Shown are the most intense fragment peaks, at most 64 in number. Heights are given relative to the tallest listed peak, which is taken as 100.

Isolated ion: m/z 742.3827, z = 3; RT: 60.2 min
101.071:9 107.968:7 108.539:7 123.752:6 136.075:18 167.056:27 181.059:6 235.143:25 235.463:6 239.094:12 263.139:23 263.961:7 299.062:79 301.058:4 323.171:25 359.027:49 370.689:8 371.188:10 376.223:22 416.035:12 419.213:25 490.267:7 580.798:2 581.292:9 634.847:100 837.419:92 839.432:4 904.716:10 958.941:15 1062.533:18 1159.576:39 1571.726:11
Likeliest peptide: YVIVYVQSNPPQPPPQQDR, 90%
Chemical formula: C101H153N27O30; Monoisotopic mass: 2224.1277 Da; Bond coverage: 6 of 18; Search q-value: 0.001; Protein match: Terribly reduced optic lobes, isoform BD (trol, A0ACD4DAU3); Position in protein: 2869-2887; Species: Drosophila melanogaster; Observed mass: 2224.126 Da
Assignments: 370.69 (y(6)^2); 837.42 (y(7)); 419.21 (y(7)^2); 1062.53 (y(9)); 1159.58 (y(10)); 263.14 (b(2)); 376.22 (b(3)); 235.14 (a(2)); 323.17 (internal PPQ); 490.27 (internal VYVQ); 101.07 (immonium Q); 136.08 (immonium Y)

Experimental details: Species sampled: Drosophila melanogaster. Sample conditions: strain: w1118; material: sperm from seminal vesicles; time: 7 days old; medium: cornmeal medium. Digestion: trypsin. MS used: Q Exactive.